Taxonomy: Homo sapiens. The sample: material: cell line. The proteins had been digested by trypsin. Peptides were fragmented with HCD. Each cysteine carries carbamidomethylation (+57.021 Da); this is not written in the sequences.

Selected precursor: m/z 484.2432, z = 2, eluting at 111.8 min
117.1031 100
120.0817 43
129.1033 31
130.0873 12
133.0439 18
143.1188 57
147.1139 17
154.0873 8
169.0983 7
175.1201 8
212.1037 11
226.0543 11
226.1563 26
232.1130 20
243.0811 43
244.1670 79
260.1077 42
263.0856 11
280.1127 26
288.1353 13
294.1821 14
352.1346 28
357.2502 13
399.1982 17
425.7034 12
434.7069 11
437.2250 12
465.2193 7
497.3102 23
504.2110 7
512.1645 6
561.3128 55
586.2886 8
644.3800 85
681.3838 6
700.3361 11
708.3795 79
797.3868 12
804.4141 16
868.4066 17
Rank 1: VCFGM(ox)LPK, probability 99%
Calculated mass: 966.4667 Da
Error: +5.3 ppm
Bond coverage: 6 of 7
Protein match: Peptidyl-tRNA hydrolase 2, mitochondrial (PTRH2, Q9Y3E5)
Protein's organism: Homo sapiens
Neutral mass: 966.472 Da
Peak annotations: 644.3800 y6-CH4SO | 708.3795 y6 | 244.1670 y2 | 561.3128 y5 | 120.0817 immonium F | 260.1077 b2 | 129.1033 y1-H2O | 352.1346 internal FGM(ox) | 226.1563 y2-H2O | 497.3102 y5-CH4SO | 232.1130 a2 | 133.0439 immonium C(cam) | 147.1139 y1 | 868.4066 y7 | 804.4141 y7-CH4SO | 357.2502 y3 | 130.0873 y1-NH3 | 434.7069 y7++ | 465.2193 internal FGM(ox)L | 512.1645 internal CFGM(ox)